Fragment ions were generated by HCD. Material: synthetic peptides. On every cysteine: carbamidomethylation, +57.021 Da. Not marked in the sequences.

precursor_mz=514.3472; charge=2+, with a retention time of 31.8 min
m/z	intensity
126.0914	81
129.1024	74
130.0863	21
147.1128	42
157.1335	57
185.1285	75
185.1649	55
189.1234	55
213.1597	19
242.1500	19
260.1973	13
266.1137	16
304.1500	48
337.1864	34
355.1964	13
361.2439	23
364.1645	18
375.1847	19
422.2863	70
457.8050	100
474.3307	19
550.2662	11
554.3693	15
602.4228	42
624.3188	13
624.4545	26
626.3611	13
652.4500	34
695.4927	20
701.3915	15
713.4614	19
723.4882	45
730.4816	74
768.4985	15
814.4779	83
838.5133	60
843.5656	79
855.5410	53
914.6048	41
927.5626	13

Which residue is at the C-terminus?
That is lysine (K).

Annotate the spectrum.
457.8050 (y8^2+); 843.5656 (y7); 185.1285 (b2); 730.4816 (y6); 129.1024 (y1-H2O); 422.2863 (y7^2+); 157.1335 (a2); 602.4228 (y5); 147.1128 (y1); 914.6048 (y8); 361.2439 (y3); 130.0863 (y1-NH3); 242.1500 (internal IQ); 474.3307 (y4); 713.4614 (y6-NH3); 554.3693 (b5); 768.4985 (b7); 260.1973 (y2)

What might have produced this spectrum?
IAIQKITLK - 99%

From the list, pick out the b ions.
b2, b5 and b7.

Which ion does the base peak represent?
The peak at m/z 457.8050 comes from y8^2+, that is, the last 8 residues (AIQKITLK), charge 2+.

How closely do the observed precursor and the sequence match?
Computed m/z 514.3473, giving -0.3 ppm error.